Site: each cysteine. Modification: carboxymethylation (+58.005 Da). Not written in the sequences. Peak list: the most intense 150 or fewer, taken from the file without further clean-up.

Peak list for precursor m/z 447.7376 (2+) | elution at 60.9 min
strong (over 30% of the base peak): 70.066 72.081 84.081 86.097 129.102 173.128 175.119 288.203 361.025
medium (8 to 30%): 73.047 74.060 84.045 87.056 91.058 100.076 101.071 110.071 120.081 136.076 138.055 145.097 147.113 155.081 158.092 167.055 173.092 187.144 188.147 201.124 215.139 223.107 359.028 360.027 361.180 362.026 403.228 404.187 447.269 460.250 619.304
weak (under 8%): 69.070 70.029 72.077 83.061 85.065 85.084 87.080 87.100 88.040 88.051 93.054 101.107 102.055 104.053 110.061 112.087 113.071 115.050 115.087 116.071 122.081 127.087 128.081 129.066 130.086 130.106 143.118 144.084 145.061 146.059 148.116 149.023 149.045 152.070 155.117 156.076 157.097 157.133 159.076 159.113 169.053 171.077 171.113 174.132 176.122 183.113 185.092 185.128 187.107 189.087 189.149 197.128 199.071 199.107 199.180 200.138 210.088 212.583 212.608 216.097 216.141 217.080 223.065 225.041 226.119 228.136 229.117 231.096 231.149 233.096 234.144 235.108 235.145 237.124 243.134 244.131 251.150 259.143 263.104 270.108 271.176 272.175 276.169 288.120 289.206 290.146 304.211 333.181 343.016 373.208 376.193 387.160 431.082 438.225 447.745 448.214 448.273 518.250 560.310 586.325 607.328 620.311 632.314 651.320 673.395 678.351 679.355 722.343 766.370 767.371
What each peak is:
175.119  y1 +R
288.203  y2 +L
403.228  y3 +D
518.250  y4 +D
619.304  y5 +T
766.370  y6 +F
276.169  b2 +KF
158.092  y1-NH3
271.176  y2-NH3
259.143  b2-NH3
101.107  a1
74.060  imm T
84.081  imm K-NH3
86.097  imm L/I
88.040  imm D
112.087  imm R-NH3
120.081  imm F
85.084  imm K-NH3 13C
87.100  imm L/I 13C
176.122  y1 13C
289.206  y2 13C
620.311  y5 13C
767.371  y6 13C
Potential peptides:
#1 KFTDDLR 0.99
Mass error: -0.0 ppm
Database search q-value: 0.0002
Precursor neutral mass: 893.461 Da
Residues the ladder does not order: none
Likely co-fragmented peptide: ATDFVADR/2 at m/z 447.72, with b2 173.092, b3 288.120, y2 290.146, y3 361.180, y4 460.250, y6 722.343

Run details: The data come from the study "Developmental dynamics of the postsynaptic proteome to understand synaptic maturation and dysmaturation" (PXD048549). Species in the dataset: Callithrix jacchus and Mus musculus. The sample: health: normal; time: adult; extract: postsynaptic density fraction. enzyme=trypsin. MS instrument: Q Exactive HF-X | fragmentation: HCD.